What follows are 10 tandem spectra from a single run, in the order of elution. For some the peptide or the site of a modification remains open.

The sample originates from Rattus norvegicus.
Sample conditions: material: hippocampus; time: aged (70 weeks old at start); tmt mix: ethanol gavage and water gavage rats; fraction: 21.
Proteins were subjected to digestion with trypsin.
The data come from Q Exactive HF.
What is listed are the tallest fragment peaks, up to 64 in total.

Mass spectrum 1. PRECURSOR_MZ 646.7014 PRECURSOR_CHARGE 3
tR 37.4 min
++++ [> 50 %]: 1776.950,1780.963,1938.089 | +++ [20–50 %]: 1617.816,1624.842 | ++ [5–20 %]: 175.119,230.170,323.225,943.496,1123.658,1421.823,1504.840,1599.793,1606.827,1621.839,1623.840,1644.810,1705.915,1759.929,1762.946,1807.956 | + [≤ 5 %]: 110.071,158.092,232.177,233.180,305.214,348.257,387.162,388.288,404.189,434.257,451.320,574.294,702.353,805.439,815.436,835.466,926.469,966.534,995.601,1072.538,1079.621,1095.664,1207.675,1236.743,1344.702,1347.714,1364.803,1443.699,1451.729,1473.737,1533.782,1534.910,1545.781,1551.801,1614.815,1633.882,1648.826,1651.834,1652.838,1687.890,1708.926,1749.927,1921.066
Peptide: [TMTpro]-EK[TMTpro]EQLQGLNDR (90%)
Annotation: 158.092 y1-NH3, 175.119 y1, 305.214 whole tag, 387.162 y3-NH3, 404.189 y3, 434.257 b1, 574.294 y5, 702.353 y6, 815.436 y7, 926.469 y8-NH3, 943.496 y8, 995.601 b3, 1072.538 y9, 1095.664 a4, 1123.658 b4, 1236.743 b5, 1364.803 b6, 1421.823 b7, 1504.840 y10, 1534.910 b8, 1938.089 parent

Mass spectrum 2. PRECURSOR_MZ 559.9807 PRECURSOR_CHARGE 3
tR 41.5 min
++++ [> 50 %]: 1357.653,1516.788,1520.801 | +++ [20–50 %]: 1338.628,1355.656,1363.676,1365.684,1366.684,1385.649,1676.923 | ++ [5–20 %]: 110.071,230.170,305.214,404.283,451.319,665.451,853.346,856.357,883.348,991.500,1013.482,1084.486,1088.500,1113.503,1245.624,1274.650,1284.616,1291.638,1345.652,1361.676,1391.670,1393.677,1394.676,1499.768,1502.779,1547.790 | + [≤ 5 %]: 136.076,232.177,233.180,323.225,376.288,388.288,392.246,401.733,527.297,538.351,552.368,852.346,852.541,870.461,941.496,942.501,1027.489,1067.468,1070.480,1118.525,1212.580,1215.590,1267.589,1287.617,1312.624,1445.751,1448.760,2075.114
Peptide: [TMTpro]-VSQQEDITK[TMTpro] with a sodium ion in place of a proton (+21.982 Da); the site is not settled (40%)
Annotation: 305.214 whole tag, 376.288 a1, 401.733 y4^2, 404.283 b1, 451.319 y1, 552.368 y2, 665.451 y3, 1013.482 b6, 1274.650 y8

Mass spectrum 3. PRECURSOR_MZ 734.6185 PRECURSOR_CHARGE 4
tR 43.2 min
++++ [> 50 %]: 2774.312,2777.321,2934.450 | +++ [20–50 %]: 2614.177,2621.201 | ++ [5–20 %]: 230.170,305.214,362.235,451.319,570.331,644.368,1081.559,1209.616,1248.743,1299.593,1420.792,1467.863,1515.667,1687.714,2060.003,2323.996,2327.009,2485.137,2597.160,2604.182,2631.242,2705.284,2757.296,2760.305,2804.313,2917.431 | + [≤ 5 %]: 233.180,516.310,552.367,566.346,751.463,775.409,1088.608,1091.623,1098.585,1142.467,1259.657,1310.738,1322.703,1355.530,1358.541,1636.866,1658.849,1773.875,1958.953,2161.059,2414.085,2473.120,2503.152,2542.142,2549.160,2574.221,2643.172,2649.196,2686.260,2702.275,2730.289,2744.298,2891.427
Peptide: [TMTpro]-GPGQMTTNADTDGDSYK[TMTpro]DK[TMTpro] + a sodium ion in place of a proton (+21.982 Da) (site open) (90%)
Annotation: 305.214 whole tag, 362.235 b1, 451.319 y1, 516.310 b3, 566.346 y2, 644.368 b4, 775.409 b5, 1248.743 y5, 1299.593 b10, 1420.792 y7, 1515.667 b12, 1636.866 y9, 1687.714 b14, 1773.875 y10, 1958.953 y12, 2060.003 y13, 2161.059 y14, 2485.137 b18, 2574.221 y18

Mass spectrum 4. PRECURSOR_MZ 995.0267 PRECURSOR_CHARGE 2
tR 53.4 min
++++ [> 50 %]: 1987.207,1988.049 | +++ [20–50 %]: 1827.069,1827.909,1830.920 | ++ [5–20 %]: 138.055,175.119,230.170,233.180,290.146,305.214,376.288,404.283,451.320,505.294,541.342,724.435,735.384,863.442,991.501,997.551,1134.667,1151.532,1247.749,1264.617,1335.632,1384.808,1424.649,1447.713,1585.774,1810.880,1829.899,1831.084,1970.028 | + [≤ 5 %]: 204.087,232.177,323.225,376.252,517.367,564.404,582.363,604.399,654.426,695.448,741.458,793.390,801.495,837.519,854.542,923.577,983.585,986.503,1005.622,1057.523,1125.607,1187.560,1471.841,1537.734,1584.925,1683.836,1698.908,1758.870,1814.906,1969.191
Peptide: [TMTpro]-AETEQQC[Carbamidomethyl]LC[Carbamidomethyl]LK[TMTpro] picked at isotope +1 (99%)
Annotation: 305.214 whole tag, 376.252 b1, 451.320 y1, 505.294 b2, 564.404 y2, 724.435 y3, 735.384 b4, 837.519 y4, 863.442 b5, 991.501 b6, 997.551 y5, 1125.607 y6, 1151.532 b7, 1264.617 b8, 1424.649 b9, 1537.734 b10, 1988.049 parent

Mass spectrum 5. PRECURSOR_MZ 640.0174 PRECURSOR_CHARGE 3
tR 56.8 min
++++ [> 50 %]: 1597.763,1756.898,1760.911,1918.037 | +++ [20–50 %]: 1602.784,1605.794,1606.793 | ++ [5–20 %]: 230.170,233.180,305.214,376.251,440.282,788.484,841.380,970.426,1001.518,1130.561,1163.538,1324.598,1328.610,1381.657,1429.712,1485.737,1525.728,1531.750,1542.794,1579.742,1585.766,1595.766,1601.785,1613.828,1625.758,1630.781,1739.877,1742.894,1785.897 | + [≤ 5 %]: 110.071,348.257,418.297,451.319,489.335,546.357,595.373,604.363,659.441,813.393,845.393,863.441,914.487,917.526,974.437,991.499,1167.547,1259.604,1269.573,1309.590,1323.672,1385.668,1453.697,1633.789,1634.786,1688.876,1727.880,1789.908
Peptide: [TMTpro]-ALGLEESPAEGSK[TMTpro] with a sodium ion in place of a proton (+21.982 Da) (unlocalised) (40%)
Annotation: 305.214 whole tag, 348.257 a1, 376.251 b1, 451.319 y1, 489.335 b2, 546.357 b3, 595.373 y3, 659.441 b4, 788.484 b5, 914.487 y6, 917.526 b6, 1001.518 y7, 1130.561 y8, 1259.604 y9, 1323.672 b10, 1429.712 y11, 1542.794 y12, 1918.037 parent

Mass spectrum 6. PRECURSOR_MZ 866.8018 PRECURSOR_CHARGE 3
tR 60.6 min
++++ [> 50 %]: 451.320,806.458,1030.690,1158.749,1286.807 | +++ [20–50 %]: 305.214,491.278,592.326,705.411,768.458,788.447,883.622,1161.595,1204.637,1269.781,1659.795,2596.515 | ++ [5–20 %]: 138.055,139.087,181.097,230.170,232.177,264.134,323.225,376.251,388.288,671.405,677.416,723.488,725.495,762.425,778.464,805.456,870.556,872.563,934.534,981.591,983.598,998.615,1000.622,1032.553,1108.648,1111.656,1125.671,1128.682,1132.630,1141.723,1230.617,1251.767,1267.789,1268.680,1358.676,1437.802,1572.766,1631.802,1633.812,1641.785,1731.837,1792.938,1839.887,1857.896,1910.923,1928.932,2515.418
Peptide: [TMTpro]-ADTLTPEEC[Trioxidation]QQFK[TMTpro]K[TMTpro] (90%)
Annotation: 305.214 whole tag, 376.251 b1, 451.320 y1, 491.278 b2, 592.326 b3, 677.416 a4, 705.411 b4, 778.464 a5, 788.447 b5-H2O, 806.458 b5, 883.622 y2, 1030.690 y3, 1032.553 b7, 1141.723 y4-NH3, 1158.749 y4, 1161.595 b8, 1269.781 y5-NH3, 1286.807 y5, 1437.802 y6, 1792.938 y9

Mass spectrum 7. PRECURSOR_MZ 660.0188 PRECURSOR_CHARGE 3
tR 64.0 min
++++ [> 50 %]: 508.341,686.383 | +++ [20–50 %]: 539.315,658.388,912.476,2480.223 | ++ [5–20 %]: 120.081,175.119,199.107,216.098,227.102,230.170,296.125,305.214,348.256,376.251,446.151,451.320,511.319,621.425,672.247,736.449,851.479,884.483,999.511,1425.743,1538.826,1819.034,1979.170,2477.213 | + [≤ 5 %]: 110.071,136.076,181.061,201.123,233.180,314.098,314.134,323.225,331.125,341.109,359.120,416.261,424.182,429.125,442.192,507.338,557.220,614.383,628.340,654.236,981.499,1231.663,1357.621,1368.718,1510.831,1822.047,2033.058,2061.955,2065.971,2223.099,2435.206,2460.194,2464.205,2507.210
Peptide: [TMTpro]-AYFPESQN[Deamidated]DIGK[TMTpro] (99%)
Annotation: 120.081 imm(F), 136.076 imm(Y), 199.107 int(PE-CO), 216.098 int(SQ), 227.102 int(PE), 296.125 int(PES-H2O), 305.214 whole tag, 314.134 int(PES), 331.125 int(SQN[Deamidated]), 348.256 a1, 359.120 int(QN[Deamidated]D), 376.251 b1, 442.192 int(PESQ), 446.151 int(SQN[Deamidated]D), 451.320 y1, 508.341 y2, 511.319 a2, 539.315 b2, 557.220 int(PESQN[Deamidated]), 621.425 y3, 658.388 a3, 672.247 int(PESQN[Deamidated]D), 686.383 b3, 736.449 y4, 851.479 y5, 884.483 a5, 912.476 b5, 981.499 b6-H2O, 999.511 b6, 1357.621 b9

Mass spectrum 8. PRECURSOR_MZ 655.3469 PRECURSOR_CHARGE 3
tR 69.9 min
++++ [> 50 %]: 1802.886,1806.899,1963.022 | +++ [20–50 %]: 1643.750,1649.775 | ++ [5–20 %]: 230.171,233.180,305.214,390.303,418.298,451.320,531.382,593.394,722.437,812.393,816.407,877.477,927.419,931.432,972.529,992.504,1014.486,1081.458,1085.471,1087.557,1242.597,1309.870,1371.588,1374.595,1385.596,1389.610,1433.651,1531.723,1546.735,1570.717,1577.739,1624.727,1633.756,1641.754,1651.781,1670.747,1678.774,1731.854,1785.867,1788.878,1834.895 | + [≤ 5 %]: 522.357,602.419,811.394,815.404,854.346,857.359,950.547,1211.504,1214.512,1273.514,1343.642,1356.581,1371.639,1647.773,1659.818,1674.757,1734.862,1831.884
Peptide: no reliable match

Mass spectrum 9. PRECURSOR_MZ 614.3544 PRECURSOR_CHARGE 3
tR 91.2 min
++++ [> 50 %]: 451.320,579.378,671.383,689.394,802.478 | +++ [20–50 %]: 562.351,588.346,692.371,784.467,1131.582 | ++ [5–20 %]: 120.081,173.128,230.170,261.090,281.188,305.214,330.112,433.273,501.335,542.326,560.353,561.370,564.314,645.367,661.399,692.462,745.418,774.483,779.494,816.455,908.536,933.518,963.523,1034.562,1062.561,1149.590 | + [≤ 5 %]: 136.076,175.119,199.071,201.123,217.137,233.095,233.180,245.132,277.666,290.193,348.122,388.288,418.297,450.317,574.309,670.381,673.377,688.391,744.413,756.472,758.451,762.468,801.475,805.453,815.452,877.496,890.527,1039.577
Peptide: [TMTpro]-PWTIMESLQK[TMTpro] (99%)
Annotation: 173.128 int(SL-CO), 201.123 int(SL), 217.137 int(IM-CO), 233.095 int(ME-CO), 245.132 int(IM), 261.090 int(ME), 290.193 y2^2, 305.214 whole tag, 330.112 int(MES-H2O), 348.122 int(MES), 451.320 y1, 560.353 a2, 561.370 y2-H2O, 562.351 y2-NH3, 579.378 y2, 588.346 b2, 661.399 a3, 671.383 b3-H2O, 689.394 b3, 692.462 y3, 762.468 y4-NH3, 774.483 a4, 779.494 y4, 784.467 b4-H2O, 802.478 b4, 890.527 y5-H2O, 908.536 y5, 933.518 b5, 1034.562 a6, 1039.577 y6, 1062.561 b6, 1131.582 b7-H2O, 1149.590 b7

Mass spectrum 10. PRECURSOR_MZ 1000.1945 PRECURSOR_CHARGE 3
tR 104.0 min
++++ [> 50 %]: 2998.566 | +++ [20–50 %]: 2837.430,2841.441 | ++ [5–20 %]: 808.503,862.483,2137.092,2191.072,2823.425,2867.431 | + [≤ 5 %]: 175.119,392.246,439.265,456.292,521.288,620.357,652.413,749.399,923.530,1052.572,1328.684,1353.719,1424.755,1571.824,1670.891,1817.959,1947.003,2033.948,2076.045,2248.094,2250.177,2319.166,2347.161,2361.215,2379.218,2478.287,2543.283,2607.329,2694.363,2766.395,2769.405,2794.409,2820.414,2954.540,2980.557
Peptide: no reliable match